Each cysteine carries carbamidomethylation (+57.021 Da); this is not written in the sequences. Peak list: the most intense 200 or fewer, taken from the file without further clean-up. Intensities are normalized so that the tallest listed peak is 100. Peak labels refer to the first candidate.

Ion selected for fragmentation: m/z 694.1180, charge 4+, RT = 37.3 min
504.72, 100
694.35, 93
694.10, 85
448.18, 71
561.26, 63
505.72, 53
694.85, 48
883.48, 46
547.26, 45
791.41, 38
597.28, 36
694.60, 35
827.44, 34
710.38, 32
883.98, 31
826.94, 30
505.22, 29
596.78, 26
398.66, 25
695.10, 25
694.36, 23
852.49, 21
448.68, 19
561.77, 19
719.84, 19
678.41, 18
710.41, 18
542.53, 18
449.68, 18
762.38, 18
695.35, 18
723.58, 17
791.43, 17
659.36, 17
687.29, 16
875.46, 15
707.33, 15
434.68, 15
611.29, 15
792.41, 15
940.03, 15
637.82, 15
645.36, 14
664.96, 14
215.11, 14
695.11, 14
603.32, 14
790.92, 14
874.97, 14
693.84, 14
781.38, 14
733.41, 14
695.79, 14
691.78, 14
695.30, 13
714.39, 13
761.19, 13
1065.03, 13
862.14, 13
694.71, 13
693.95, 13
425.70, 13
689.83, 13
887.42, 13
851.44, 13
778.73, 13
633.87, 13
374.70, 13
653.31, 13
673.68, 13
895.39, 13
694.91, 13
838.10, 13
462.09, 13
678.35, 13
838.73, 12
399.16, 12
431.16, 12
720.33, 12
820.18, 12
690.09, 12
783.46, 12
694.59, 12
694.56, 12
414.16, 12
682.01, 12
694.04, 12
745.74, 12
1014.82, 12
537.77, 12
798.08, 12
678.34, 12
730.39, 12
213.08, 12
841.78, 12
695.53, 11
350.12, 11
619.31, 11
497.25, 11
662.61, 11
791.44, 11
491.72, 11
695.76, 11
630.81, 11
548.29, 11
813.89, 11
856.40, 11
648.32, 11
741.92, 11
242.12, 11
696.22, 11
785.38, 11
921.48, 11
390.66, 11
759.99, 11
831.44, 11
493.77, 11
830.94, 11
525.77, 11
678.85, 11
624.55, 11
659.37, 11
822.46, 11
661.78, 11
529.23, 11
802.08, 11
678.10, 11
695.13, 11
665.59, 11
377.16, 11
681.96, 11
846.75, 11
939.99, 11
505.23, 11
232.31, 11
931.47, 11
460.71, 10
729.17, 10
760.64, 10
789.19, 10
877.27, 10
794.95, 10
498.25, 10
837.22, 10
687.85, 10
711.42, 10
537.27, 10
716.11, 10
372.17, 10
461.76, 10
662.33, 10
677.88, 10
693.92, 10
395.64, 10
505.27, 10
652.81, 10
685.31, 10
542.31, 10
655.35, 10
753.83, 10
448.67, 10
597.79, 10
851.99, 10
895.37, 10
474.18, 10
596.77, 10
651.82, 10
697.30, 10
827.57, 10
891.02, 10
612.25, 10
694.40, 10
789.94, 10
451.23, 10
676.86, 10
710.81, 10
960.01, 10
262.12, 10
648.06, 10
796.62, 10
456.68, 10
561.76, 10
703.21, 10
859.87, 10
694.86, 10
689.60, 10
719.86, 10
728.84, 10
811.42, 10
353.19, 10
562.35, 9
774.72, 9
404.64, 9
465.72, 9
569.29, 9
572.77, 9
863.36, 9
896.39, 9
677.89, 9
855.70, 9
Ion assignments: b8++ (448.18); b9++ (504.72); b10++ (561.26); b11++ (597.28); y6 (645.36); b6 (687.29); y13++ or b19+++ (710.38); y14++ (791.41); y15++ (827.44); y16++ (883.48); b8 (895.39); b8 iso1 (896.39)
Likeliest peptide: DGQTREHALLAYTLGVKQM[Oxidation]IVATNK (confidence 99%)
Molecular formula: C120H201N35O38S; Intensity explained: 15%; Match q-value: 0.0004; Measured neutral mass: 2772.443 Da; Residues the ladder does not order: D1-E6, H7-A8, Y12-M19, I20-K25

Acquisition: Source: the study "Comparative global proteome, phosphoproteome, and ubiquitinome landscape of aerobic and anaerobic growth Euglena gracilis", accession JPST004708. The sample under study is from Euglena gracilis. Experimental condition: strain: NIES-48; material: cells; treatment: aerobic; medium: nitrogen-free modified Cramer-Myers medium pH 3.5; extract: K-epsilon-GG ubiquitin remnant peptide enrichment; method: timsTOF HT, 60 min gradient, DDA. Enzymatic digestion was performed using trypsin. Low-resolution MS/MS; allow 0.5 m/z on fragment masses.